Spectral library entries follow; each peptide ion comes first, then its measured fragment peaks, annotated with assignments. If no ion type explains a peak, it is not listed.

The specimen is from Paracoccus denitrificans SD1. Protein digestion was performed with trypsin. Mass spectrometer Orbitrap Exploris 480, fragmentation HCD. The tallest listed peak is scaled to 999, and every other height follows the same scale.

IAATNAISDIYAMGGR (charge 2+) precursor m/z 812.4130
157.133 161 a2
173.092 52 AT internal
175.119 104 y1
185.129 380 b2
186.087 81 NA internal
216.098 72 TN internal
256.166 171 b3
287.135 181 ATN internal
289.161 140 y3
299.171 61 NAI internal
358.173 179 AATN internal
420.203 108 y4
454.230 103 b5-NH3
471.258 72 b5
491.240 122 y5
524.283 60 b6-H2O
525.268 142 b6-NH3
542.292 136 b6
654.301 200 y6
767.387 215 y7
882.412 189 y8
969.445 999 y9
1082.530 555 y10
1153.565 282 y11
1267.612 293 y12
1368.661 155 y13
1439.704 99 y14
Est. probability: 0.99

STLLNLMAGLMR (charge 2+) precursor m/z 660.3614
104.053 21 imm. M
161.092 84 a2
171.076 120 b2-H2O
175.119 165 y1
189.087 200 b2
199.181 102 LL-CO internal
200.139 29 LN-CO internal
227.176 89 LL internal
228.134 108 LN internal
228.176 19 LL internal isotope
284.160 703 b3-H2O
302.171 287 b3
306.159 26 y2
341.218 102 LLN internal
387.258 25 a4
397.243 21 b4-H2O
415.253 27 b4
419.242 25 y3
476.264 273 y4
511.283 22 b5-H2O
512.270 97 b5-NH3
529.300 34 b5
547.302 339 y5
642.386 41 b6
678.343 693 y6
791.427 435 y7
888.447 33 y8-NH3
905.470 999 y8
1001.521 30 y9-NH3
1018.555 504 y9
1131.630 113 y10
Est. probability: 0.99